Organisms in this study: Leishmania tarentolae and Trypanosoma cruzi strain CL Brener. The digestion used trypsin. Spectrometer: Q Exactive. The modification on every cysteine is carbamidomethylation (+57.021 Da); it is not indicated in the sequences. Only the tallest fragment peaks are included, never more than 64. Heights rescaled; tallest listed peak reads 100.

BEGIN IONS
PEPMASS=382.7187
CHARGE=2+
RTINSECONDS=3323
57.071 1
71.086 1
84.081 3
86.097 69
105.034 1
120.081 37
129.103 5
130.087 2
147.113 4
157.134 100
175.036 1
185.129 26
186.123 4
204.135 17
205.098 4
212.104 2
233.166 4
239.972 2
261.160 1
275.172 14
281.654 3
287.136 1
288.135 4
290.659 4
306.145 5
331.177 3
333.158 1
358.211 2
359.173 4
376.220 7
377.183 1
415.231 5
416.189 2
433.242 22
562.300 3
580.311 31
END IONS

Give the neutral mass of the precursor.
763.423 Da, found by subtracting 1.00728 from the m/z and multiplying the difference by 2.

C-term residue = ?
K, that is, lysine.

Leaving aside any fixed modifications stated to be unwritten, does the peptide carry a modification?
Modifications to report: none.

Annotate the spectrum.
Imm-K-NH3 at 84.08, Imm-L/I at 86.10, Imm-F at 120.08, y(1)-H2O at 129.10, y(1)-NH3 at 130.09, y(1) at 147.11, a(2) at 157.13, b(2) at 185.13, y(2)-H2O at 186.12, y(2) at 204.14, internal-FG at 205.10, internal-LF-CO at 233.17, internal-LF at 261.16, y(3) at 275.17, y(6)-H2O++ at 281.65, internal-GTAG at 287.14, internal-FGT-H2O at 288.14, y(6)++ at 290.66, internal-FGT at 306.15, y(4)-H2O at 358.21, y(4) at 376.22, internal-FGTA at 377.18, y(5)-H2O at 415.23, y(5) at 433.24, y(6)-H2O at 562.30, y(6) at 580.31

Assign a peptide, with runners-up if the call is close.
1. ALFGTAGK	secure, 99%

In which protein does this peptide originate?
RNA-binding protein, putative (Tc00.1047053511727.270, Q4DY32, Trypanosoma cruzi), residues 93 to 100 (not unique: other genes encoding it, 1).

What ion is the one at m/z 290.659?
The identity of the m/z 290.659 peak is y(6)++: the last 6 residues (FGTAGK), charge 2+.